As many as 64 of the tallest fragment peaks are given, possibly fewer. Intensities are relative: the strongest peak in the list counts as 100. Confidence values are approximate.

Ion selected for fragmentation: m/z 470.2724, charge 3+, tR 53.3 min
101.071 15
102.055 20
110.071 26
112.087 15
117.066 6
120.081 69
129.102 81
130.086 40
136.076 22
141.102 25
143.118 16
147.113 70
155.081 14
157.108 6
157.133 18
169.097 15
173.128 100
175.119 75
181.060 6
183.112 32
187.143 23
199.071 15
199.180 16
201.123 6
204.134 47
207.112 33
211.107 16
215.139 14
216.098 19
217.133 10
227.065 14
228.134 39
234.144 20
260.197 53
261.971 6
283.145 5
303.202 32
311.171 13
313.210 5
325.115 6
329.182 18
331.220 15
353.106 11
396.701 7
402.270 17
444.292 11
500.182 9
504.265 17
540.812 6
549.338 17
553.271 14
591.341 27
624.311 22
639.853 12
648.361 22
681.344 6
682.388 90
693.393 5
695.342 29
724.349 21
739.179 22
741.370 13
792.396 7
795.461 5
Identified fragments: 102.055: immonium E; 110.071: immonium H; 112.087: immonium R-NH3; 157.108: y1-H2O+; 175.119: y1+; 211.107: b2-NH3+; 228.134: b2+; 311.171: b3-H2O+; 313.210: y2-H2O+; 329.182: b3+; 331.220: y2+; 540.812: y9++; 591.341: y10++; 639.853: y11-NH3++; 648.361: y11++; 724.349: y6-NH3+; 741.370: y6+
First choice: INTLLIGHSERR (99%)
Modified residues: none
Calculated mass: 1407.7946 Da
Precursor error: +0.5 ppm
Share of listed intensity explained: 23%
Bond coverage: 6 of 11
Protein match: Triosephosphate isomerase (tpiA, A0ABD7CBL9)
Protein positions: 83-94
Organism: Helicobacter pylori
Observed mass: 1407.795 Da
Residues the ladder does not order: G7-E10

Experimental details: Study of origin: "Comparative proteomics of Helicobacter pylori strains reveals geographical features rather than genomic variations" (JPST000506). Conditions of this sample: organism: Helicobacter pylori. Digestion of the proteins employed trypsin.